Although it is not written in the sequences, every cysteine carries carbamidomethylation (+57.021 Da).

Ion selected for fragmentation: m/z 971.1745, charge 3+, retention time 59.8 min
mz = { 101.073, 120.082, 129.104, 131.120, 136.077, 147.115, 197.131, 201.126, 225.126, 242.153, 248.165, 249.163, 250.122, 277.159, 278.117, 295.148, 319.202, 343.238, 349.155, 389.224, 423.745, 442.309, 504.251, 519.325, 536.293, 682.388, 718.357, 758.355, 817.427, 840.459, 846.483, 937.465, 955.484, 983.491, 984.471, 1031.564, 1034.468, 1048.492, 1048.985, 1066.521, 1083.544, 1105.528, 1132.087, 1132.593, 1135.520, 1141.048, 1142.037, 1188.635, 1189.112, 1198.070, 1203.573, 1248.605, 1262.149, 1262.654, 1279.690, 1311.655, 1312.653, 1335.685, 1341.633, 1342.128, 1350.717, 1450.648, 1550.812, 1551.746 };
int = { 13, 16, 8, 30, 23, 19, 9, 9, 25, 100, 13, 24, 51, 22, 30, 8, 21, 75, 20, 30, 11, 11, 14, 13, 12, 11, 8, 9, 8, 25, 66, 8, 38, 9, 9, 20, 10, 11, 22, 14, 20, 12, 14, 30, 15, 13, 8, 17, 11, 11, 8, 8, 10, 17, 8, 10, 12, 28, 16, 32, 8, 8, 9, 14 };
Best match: IQFFLSQNFHVAEAFTGQPGSYVPVK (prob. 0.99)
Precursor mass error: +10.7 ppm | Share of listed intensity explained: 45% | Cleavages seen: 12 of 25 | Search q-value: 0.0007 | Protein match: ATP synthase subunit beta (atpD, A0AAW9JY46) | Protein positions: 410-435 | Taxon: Carnobacterium maltaromaticum
Labelled peaks:
imm(Q) 101.073
imm(F) 120.082
y1-H2O 129.104
imm(Y) 136.077
y1 147.115
int(VP) 197.131
int(LS) 201.126
b2-NH3 225.126
b2 242.153
int(FF) 295.148
y3 343.238
b3 389.224
y8^2+ 423.745
y4 442.309
int(PGSYV) 504.251
b4 536.293
y8 846.483
y10 1031.564
y23^2+ 1262.149
b10 1262.654
y12 1279.690
y24^2+ 1335.685
y13 1350.717
y15 1550.812
Further peaks fit a co-eluting peptide: YILTSDLTFESFYGER/2 at m/z 970.99, with b2 277.159, y6 758.355, y8 1034.468, y9 1135.520, y10 1248.605

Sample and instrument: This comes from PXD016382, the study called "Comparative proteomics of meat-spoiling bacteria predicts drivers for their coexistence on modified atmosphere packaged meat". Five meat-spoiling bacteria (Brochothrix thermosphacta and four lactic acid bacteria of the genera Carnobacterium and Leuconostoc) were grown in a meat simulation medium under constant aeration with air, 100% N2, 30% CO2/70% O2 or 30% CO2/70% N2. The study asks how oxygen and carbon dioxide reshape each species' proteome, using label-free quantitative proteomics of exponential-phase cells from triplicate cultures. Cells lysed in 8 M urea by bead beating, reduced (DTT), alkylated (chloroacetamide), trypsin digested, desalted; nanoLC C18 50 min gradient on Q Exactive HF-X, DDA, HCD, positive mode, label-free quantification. The sample: material: bacterial cells; medium: meat simulation medium; time: exponential growth phase. enzyme=trypsin. Instrument: Q Exactive HF-X, HCD.